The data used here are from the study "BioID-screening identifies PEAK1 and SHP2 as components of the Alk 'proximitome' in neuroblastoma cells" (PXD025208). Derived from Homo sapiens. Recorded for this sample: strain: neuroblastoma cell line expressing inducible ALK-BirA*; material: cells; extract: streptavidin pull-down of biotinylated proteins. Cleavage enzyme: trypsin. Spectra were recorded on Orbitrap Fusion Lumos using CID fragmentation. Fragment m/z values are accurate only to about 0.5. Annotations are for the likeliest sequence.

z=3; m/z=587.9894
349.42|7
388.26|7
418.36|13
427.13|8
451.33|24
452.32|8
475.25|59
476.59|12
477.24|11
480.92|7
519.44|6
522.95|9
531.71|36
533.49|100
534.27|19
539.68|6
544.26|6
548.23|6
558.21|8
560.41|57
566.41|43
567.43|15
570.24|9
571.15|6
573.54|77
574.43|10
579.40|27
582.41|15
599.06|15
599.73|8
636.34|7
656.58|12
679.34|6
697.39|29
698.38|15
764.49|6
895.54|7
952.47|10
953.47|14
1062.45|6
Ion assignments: y1 +K[TMTpro] at 451.33, y2 +D at 566.41, y3 +M at 697.39, y3^2 at 349.42, y7^2 at 573.54, b4 at 764.49, b5 +M at 895.54, b6 +G at 952.47, b6^2 at 476.59, b7^2 +I at 533.49, b8^2 +M at 599.06, b9^2 +D at 656.58, y2-18 at 548.23, y3-18 at 679.34, parent-18^3 at 582.41, y1 13C at 452.32, y2 13C at 567.43, y3 13C at 698.38
Peptide: [TMTpro]-NTPFMGIMDK[TMTpro]
How sure: 0.99
Formula: C66[13C]14H130N14[15N]4O21S2 | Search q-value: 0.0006 | Source protein: Protein TANC1 (TANC1, Q9C0D5) | Protein positions: 1720-1729 | Neutral mass: 1760.946 Da | Order not fixed by the main ion series: N1-P3